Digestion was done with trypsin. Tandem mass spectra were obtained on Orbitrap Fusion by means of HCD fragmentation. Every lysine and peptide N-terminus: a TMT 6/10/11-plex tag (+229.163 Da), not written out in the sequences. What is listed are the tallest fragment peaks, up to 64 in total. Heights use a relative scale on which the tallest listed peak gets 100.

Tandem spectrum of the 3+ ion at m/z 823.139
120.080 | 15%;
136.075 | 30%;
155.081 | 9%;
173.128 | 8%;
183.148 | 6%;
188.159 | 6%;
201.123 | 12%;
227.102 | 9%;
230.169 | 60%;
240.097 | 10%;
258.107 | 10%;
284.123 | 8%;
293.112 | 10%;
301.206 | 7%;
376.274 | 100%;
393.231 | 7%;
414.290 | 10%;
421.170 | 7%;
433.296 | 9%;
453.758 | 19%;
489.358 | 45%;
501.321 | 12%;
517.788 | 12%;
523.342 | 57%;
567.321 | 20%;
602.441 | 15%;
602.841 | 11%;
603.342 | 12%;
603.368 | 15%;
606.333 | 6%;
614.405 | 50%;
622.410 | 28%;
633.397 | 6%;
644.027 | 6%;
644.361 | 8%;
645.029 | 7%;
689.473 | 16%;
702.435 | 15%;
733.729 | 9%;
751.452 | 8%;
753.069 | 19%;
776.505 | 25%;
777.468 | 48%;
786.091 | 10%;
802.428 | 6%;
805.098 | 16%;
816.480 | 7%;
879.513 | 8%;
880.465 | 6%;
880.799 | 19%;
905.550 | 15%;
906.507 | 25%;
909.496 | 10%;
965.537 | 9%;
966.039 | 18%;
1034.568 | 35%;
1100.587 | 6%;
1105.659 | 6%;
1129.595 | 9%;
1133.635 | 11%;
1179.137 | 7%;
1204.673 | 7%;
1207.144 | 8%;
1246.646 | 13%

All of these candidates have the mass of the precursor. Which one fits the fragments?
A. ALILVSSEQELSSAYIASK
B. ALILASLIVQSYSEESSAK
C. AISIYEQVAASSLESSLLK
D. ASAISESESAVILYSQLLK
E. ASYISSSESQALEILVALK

Answer: C
Matched fragment ions of the b and y series: 3 for A, 3 for B, 16 for C, 4 for D and 3 for E.

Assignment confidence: firm
Fragment ions: 136.075 = imm Y | 173.128 = internal IS-CO | 201.123 = internal IS | 230.169 = cleaved tag | 240.097 = internal EQ-H2O | 258.107 = internal EQ | 293.112 = internal YE | 301.206 = b1 | 376.274 = y1 | 414.290 = b2 | 421.170 = internal YEQ | 489.358 = y2 | 501.321 = b3 | 602.441 = y3 | 614.405 = b4 | 689.473 = y4 | 776.505 = y5 | 777.468 = b5 | 905.550 = y6 | 906.507 = b6 | 1034.568 = b7 | 1105.659 = y8 | 1133.635 = b8 | 1204.673 = b9